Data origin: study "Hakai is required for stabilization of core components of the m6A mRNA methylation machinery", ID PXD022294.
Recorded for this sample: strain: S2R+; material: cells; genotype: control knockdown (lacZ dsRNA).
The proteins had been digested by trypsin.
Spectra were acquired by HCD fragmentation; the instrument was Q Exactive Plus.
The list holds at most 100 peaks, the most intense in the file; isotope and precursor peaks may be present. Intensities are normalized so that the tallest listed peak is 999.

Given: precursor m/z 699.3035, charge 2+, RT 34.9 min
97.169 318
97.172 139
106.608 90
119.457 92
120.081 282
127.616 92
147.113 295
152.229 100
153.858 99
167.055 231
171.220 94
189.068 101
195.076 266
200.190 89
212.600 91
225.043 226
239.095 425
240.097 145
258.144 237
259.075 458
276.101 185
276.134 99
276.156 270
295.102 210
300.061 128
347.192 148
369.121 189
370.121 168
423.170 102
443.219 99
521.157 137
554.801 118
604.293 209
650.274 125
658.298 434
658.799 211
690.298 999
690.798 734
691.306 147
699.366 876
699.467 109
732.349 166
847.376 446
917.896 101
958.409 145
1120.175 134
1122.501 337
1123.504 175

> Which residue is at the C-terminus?
K, that is, lysine.

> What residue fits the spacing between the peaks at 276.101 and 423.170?
Gap 147.069: phenylalanine (F), residue mass 147.068.

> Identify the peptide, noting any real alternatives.
QM[Oxidation]FQDQQEAEK
Match confidence: 0.99

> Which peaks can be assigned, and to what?
- p-H2O²⁺, 690.298
- p-H2O²⁺ isotope, 690.798
- b2-NH3, 259.075
- y7, 847.376
- y9, 1122.501
- y1, 147.113
- imm(F), 120.081
- y2, 276.156
- y2-H2O, 258.144
- y5, 604.293
- b2, 276.101
- y9 isotope, 1123.504
- y6, 732.349
- y3, 347.192
- y8-NH3, 958.409
- b3, 423.170
- internal-FQ, 276.134

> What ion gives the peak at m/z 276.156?
It is y2 at m/z 276.156: the last 2 residues (EK), charge 1+.

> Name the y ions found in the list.
y1, y2, y3, y5, y6, y7 and y9.

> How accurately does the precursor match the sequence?
Since the calculated m/z is 699.3037, the error works out to -0.3 ppm.

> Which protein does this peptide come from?
Dynein heavy chain, cytoplasmic (Dhc64C, P37276), residues 3227 to 3237.